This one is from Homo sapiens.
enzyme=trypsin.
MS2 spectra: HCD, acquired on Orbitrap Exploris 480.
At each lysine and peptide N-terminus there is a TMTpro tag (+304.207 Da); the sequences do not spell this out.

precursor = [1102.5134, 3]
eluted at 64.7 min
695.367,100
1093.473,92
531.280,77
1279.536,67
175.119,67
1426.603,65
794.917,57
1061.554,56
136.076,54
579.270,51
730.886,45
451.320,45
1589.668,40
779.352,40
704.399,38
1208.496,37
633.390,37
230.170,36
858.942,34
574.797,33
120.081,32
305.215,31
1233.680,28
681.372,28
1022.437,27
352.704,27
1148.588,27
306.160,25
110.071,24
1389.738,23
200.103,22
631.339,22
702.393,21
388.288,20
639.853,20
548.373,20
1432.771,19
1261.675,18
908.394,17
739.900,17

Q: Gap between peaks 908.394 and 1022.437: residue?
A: The distance between the peaks is 114.043, which fits the residue mass of asparagine (N), 114.043.

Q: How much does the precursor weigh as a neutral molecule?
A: 3304.518 Da, which is the difference m/z − 1.00728 multiplied by 3.

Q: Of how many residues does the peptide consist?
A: Number of residues: 25.

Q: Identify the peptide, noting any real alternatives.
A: RQDLEDSLQAQQYFADANEAESWMR
Reliability: high, 99%

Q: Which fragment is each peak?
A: 175.119: y1; 306.160: y2; 579.270: y4; 779.352: y6; 908.394: y7; 1022.437: y8; 1093.473: y9; 1208.496: y10; 1279.536: y11; 1426.603: y12; 1589.668: y13; 704.399: b3; 352.704: b3(2+); 1061.554: b6; 531.280: b6(2+); 1148.588: b7; 574.797: b7(2+); 1261.675: b8; 631.339: b8(2+); 1389.738: b9; 695.367: b9(2+); 730.886: b10(2+); 794.917: b11(2+); 858.942: b12(2+); 1233.680: a8; 200.103: internal-QA; 120.081: F immonium; 136.076: Y immonium; 305.215: intact tag